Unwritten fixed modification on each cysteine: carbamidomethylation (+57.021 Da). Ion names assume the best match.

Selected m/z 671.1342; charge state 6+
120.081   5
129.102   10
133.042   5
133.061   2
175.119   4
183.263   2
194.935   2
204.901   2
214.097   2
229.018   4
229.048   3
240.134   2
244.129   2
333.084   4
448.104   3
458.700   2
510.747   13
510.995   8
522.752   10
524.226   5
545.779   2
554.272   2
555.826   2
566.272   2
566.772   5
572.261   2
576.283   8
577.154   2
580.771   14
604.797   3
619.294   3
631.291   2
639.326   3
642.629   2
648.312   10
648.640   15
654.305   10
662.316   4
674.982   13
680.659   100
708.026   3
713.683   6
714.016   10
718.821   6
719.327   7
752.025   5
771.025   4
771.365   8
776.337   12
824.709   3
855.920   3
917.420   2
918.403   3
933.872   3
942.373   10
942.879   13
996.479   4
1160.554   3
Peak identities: 680.66 -> y17^3; 580.77 -> b10^2; 942.88 -> b16^2+i; 776.34 -> b13^2; 654.31 -> b11^2; 714.02 -> y18^3+i; 522.75 -> y8^2; 942.37 -> b16^2; 648.31 -> y16^3; 576.28 -> y14^3; 771.37 -> y20^3+i; 719.33 -> b12^2+i; 718.82 -> b12^2; 713.68 -> y18^3; 120.08 -> immonium F; 752.03 -> y19^3; 524.23 -> b9^2; 133.04 -> immonium C(cam); 771.03 -> y20^3; 333.08 -> internal DCG; 175.12 -> y1; 933.87 -> b16-NH3^2; 619.29 -> y15^3; 244.13 -> b2; 572.26 -> b10-NH3^2
Call: KDSAQRDDMIFEDCGDVPSEPKERGDFNHERGER
Est. probability: 0.90
Not ruled out: -
Calculated monoisotopic mass: 4020.7715 Da
Mass error: -2.5 ppm
Explained intensity: 66%
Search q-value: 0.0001
Observed mass: 4020.762 Da
Residues whose order the peaks leave open: K1-D2, S3-M9, P21-D26, F27-E33

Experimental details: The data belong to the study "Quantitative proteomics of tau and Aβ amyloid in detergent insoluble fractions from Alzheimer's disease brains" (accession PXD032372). The sample comes from Homo sapiens. Recorded for this sample: material: frontal cortex; clinical group: Alzheimer's disease. The protein sample was treated with Lys-N for digestion. MS2 spectra: HCD, acquired on Orbitrap Eclipse.